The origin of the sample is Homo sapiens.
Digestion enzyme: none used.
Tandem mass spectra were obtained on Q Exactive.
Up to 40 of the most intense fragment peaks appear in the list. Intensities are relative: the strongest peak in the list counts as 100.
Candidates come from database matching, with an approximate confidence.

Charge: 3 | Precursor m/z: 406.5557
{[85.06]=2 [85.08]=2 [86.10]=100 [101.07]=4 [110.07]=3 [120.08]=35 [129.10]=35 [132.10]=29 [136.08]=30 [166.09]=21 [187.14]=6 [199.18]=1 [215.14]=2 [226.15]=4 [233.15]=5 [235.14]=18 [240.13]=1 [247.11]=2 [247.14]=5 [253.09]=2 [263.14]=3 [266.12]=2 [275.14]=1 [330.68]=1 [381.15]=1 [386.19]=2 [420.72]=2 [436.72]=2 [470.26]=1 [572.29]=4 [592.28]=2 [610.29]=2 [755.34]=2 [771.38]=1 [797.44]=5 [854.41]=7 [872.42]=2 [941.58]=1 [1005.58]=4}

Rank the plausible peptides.
VYKDHQTITI [99%]

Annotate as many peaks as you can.
imm(L/I) 86.10
imm(Q) 101.07
imm(H) 110.07
y1 132.10
imm(Y) 136.08
y2-18 215.14
y2 233.15
a2 235.14
DH internal 253.09
b2 263.14
HQ internal 266.12
DHQ internal 381.15
b6^2 386.19
b7^2 436.72
b6 771.38
b7-18 854.41
b7 872.42